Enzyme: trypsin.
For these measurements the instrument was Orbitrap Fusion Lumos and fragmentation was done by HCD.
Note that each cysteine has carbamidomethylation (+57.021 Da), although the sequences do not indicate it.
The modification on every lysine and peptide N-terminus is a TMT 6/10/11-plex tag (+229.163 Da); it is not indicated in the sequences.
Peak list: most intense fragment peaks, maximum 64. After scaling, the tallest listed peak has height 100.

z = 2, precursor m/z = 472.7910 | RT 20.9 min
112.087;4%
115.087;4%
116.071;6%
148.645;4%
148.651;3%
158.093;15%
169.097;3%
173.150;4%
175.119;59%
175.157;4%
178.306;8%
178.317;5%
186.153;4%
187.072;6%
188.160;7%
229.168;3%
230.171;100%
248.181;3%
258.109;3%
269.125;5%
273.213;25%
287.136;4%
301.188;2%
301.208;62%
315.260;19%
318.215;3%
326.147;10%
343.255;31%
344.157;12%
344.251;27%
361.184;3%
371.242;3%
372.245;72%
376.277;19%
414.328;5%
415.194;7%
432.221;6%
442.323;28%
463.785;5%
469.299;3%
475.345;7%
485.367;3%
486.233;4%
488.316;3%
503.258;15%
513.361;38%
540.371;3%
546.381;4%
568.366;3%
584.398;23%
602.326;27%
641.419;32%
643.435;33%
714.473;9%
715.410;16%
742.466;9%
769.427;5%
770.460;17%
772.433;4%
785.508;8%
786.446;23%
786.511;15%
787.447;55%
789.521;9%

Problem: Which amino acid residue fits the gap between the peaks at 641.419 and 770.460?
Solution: A gap of 129.041 fits glutamate (E), residue mass 129.043.

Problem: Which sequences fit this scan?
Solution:
* LVAAGER | near certain, 99%

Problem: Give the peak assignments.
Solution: 175.12 is y1+; 361.18 is y3+; 432.22 is y4+; 503.26 is y5+; 602.33 is y6+; 343.26 is b1+; 442.32 is b2+; 513.36 is b3+; 584.40 is b4+; 641.42 is b5+; 770.46 is b6+; 158.09 is y1-NH3+; 287.14 is y2-NH3+; 344.16 is y3-NH3+; 415.19 is y4-NH3+; 486.23 is y5-NH3+; 315.26 is a1+; 414.33 is a2+; 485.37 is a3+; 742.47 is a6+; 463.79 is precursor-H2O++; 258.11 is int. AGE; 112.09 is imm(R-NH3); 230.17 is whole tag

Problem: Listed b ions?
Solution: b1, b2, b3, b4, b5 and b6.

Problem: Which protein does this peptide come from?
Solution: Pumilio homolog 1 (APUM1, Q9ZW07), residues 949 to 955; the same sequence is also encoded elsewhere (other genes: 9).

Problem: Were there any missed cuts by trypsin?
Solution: None present.